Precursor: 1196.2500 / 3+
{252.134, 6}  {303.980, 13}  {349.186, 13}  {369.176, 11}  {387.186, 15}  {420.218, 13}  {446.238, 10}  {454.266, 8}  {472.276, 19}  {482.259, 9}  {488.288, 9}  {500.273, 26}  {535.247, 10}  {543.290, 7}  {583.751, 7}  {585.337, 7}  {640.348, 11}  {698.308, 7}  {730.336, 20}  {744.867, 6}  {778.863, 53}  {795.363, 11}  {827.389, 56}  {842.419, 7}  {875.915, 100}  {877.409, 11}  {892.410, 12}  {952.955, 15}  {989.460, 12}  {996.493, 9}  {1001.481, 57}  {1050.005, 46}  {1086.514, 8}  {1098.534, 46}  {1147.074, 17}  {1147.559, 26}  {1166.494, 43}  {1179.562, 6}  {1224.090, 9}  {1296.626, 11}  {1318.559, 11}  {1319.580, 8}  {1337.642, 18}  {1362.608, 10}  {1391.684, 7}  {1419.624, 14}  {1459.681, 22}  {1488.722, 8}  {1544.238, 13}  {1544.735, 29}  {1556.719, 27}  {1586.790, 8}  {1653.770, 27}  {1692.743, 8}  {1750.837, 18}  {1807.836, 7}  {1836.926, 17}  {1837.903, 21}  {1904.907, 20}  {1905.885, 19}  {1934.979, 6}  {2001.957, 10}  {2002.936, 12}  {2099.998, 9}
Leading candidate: ELSGLPSGPSAGSGPPPPPPGPPPPPVPTSSGSDDSASR
Match confidence: probable
Alternative assignments: none close
Mods: none; Molecular formula: C155H240N42O56; Monoisotopic mass: 3585.7223 Da; Precursor mass error: +1.6 ppm; Cleavages seen: 18 of 38; From protein: Adenylyl cyclase-associated protein 1 (CAP1, Q3SYV4); Precursor neutral mass: 3585.728 Da; Order taken from the database: E1-G4, P6-A11, G12-S13, G14-P15, P26-V27, P28-D34, S36-R39
What each peak is:
{252.134, 6}(internal GPP)  {303.980, 13}(?)  {349.186, 13}(internal GPPP)  {369.176, 11}(b(4)-H2O)  {387.186, 15}(b(4))  {420.218, 13}(y(4))  {446.238, 10}(internal PPPPG)  {454.266, 8}(?)  {472.276, 19}(a(5))  {482.259, 9}(b(5)-H2O)  {488.288, 9}(internal PPPPV)  {500.273, 26}(b(5))  {535.247, 10}(y(5))  {543.290, 7}(internal PPPPPG)  {583.751, 7}(y(12) 2+)  {585.337, 7}(internal PPPPPV)  {640.348, 11}(?)  {698.308, 7}(?)  {730.336, 20}(y(15) 2+)  {744.867, 6}(?)  {778.863, 53}(y(16) 2+)  {795.363, 11}(?)  {827.389, 56}(y(17) 2+)  {842.419, 7}(?)  {875.915, 100}(y(18) 2+)  {877.409, 11}(?)  {892.410, 12}(?)  {952.955, 15}(y(20) 2+)  {989.460, 12}(?)  {996.493, 9}(b(11))  {1001.481, 57}(y(21) 2+)  {1050.005, 46}(y(22) 2+)  {1086.514, 8}(?)  {1098.534, 46}(y(23) 2+)  {1147.074, 17}(y(24) 2+)  {1147.559, 26}(?)  {1166.494, 43}(y(12))  {1179.562, 6}(b(14)-H2O)  {1224.090, 9}(y(26) 2+)  {1296.626, 11}(?)  {1318.559, 11}(?)  {1319.580, 8}(?)  {1337.642, 18}(?)  {1362.608, 10}(y(14))  {1391.684, 7}(b(16))  {1419.624, 14}(?)  {1459.681, 22}(y(15))  {1488.722, 8}(b(17))  {1544.238, 13}(y(34) 2+)  {1544.735, 29}(y(34) 2+ 13C)  {1556.719, 27}(y(16))  {1586.790, 8}(?)  {1653.770, 27}(y(17))  {1692.743, 8}(?)  {1750.837, 18}(y(18))  {1807.836, 7}(y(19))  {1836.926, 17}(b(21))  {1837.903, 21}(?)  {1904.907, 20}(y(20))  {1905.885, 19}(?)  {1934.979, 6}(?)  {2001.957, 10}(y(21))  {2002.936, 12}(?)  {2099.998, 9}(?)

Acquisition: Species sampled: Bos taurus. The peptides result from digestion with trypsin. MS2 spectra: HCD, acquired on Q Exactive.